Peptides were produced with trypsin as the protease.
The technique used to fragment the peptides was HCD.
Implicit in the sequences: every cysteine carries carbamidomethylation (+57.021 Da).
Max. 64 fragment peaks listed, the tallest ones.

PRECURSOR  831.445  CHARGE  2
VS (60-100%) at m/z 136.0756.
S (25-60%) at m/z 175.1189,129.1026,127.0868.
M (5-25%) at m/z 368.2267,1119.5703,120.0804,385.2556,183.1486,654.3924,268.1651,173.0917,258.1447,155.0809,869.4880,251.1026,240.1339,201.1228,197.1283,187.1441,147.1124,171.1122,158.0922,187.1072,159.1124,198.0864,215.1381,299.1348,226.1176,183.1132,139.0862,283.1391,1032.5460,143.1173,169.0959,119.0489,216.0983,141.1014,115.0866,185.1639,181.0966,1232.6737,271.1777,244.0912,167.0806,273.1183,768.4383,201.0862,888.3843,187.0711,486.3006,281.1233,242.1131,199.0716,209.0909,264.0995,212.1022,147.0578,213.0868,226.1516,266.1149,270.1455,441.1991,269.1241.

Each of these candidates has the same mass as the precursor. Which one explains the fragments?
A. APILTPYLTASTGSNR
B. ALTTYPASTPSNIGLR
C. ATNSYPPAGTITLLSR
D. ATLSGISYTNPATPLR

Option D.

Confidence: 0.99
Fragment annotation: 136.0756 = imm. Y; 141.1014 = int. PA-CO; 143.1173 = int. GI-CO; 155.0809 = b2-H2O; 158.0922 = y1-NH3; 169.0959 = int. PA; 171.1122 = int. GI; 173.0917 = b2; 175.1189 = y1; 183.1132 = int. LS-H2O; 187.1441 = int. TL-CO; 197.1283 = int. TL-H2O; 198.0864 = int. TN-H2O; 201.1228 = int. LS; 212.1022 = int. NP; 215.1381 = int. TL; 216.0983 = int. TN; 240.1339 = int. LSG-H2O; 251.1026 = int. SY; 258.1447 = int. LSG; 268.1651 = b3-H2O; 270.1455 = int. PAT; 271.1777 = y2-NH3; 283.1391 = int. NPA; 368.2267 = y3-NH3; 385.2556 = y3; 486.3006 = y4; 654.3924 = y6; 768.4383 = y7; 869.4880 = y8; 1032.5460 = y9; 1119.5703 = y10; 1232.6737 = y11